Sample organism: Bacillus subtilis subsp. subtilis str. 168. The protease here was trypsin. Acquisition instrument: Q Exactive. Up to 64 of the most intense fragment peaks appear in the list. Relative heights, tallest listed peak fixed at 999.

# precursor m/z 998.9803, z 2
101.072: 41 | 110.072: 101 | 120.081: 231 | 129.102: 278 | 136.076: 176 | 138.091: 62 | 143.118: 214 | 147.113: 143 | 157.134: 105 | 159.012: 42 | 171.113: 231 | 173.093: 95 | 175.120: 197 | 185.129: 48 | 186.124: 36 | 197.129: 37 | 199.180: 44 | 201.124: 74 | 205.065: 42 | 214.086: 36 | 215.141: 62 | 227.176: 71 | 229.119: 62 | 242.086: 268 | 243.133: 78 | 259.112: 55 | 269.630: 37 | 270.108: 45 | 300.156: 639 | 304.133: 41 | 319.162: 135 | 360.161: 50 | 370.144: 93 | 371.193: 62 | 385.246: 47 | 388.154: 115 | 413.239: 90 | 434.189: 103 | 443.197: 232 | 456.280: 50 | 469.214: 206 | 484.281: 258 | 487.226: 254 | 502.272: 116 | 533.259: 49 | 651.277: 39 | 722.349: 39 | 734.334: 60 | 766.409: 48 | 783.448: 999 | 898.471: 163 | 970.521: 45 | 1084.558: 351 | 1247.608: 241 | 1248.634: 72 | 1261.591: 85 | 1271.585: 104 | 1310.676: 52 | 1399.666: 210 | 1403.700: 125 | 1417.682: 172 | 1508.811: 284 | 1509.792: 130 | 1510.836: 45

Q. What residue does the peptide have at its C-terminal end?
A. The residue is arginine (R).

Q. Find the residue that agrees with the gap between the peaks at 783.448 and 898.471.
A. The difference is 115.023, which corresponds to aspartate (D), residue mass 115.027.

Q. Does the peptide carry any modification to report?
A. Yes, it carries oxidation on M5.

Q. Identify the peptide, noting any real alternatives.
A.
1) GLEFM(ox)GVYWDPALNNVR | 0.99

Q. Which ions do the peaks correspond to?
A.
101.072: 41 [?] | 110.072: 101 [?] | 120.081: 231 [imm(F)] | 129.102: 278 [?] | 136.076: 176 [imm(Y)] | 138.091: 62 [?] | 143.118: 214 [a2] | 147.113: 143 [?] | 157.134: 105 [int(AL-CO)] | 159.012: 42 [?] | 171.113: 231 [b2] | 173.093: 95 [?] | 175.120: 197 [y1] | 185.129: 48 [int(AL)] | 186.124: 36 [?] | 197.129: 37 [?] | 199.180: 44 [?] | 201.124: 74 [?] | 205.065: 42 [int(M(ox)G)] | 214.086: 36 [?] | 215.141: 62 [int(LE-CO)] | 227.176: 71 [?] | 229.119: 62 [?] | 242.086: 268 [?] | 243.133: 78 [int(LE)] | 259.112: 55 [?] | 269.630: 37 [?] | 270.108: 45 [?] | 300.156: 639 [b3] | 304.133: 41 [int(M(ox)GV)] | 319.162: 135 [?] | 360.161: 50 [?] | 370.144: 93 [?] | 371.193: 62 [?] | 385.246: 47 [?] | 388.154: 115 [?] | 413.239: 90 [?] | 434.189: 103 [?] | 443.197: 232 [?] | 456.280: 50 [?] | 469.214: 206 [?] | 484.281: 258 [?] | 487.226: 254 [?] | 502.272: 116 [y4] | 533.259: 49 [?] | 651.277: 39 [b6] | 722.349: 39 [?] | 734.334: 60 [?] | 766.409: 48 [y7-NH3] | 783.448: 999 [y7] | 898.471: 163 [y8] | 970.521: 45 [?] | 1084.558: 351 [y9] | 1247.608: 241 [y10] | 1248.634: 72 [?] | 1261.591: 85 [?] | 1271.585: 104 [?] | 1310.676: 52 [?] | 1399.666: 210 [?] | 1403.700: 125 [y12] | 1417.682: 172 [?] | 1508.811: 284 [?] | 1509.792: 130 [?] | 1510.836: 45 [?]